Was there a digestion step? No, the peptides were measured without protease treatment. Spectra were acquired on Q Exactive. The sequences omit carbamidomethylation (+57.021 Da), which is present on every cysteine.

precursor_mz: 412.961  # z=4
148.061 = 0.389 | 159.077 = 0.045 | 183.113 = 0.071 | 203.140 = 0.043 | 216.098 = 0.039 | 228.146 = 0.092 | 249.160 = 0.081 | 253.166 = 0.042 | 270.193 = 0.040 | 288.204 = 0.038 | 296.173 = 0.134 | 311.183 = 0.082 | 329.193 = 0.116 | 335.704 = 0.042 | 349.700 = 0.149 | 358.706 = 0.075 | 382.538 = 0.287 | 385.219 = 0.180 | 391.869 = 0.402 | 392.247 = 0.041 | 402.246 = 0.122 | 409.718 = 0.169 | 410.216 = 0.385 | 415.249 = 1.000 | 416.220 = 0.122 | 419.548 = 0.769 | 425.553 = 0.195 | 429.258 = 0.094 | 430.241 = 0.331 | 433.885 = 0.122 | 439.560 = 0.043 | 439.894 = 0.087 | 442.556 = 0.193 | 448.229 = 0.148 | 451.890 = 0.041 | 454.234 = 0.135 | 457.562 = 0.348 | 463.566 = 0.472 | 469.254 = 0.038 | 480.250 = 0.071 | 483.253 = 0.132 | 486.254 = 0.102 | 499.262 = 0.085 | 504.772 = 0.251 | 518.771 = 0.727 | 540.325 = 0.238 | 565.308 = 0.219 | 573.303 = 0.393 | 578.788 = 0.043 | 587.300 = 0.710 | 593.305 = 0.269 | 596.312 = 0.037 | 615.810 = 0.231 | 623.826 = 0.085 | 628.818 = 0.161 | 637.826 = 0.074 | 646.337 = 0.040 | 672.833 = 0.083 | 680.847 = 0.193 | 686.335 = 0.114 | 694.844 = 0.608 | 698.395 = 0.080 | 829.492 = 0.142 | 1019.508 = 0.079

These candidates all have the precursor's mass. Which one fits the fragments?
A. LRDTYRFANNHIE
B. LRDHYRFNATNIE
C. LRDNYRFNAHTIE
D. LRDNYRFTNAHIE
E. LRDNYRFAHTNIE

Answer: E
Per candidate, the matched b and y ions number 5 for A, 9 for B, 8 for C, 8 for D and 13 for E.

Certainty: 99%
Matched peaks:
148.06  y1
270.19  b2
385.22  b3
499.26  b4
409.72  b6++
483.25  b7++
518.77  b8++
587.30  b9++
391.87  b9+++
637.83  b10++
425.55  b10+++
694.84  b11++
463.57  b11+++
253.17  b2-NH3
1019.51  b8-NH3
578.79  b9-NH3++
628.82  b10-H2O++
686.34  b11-NH3++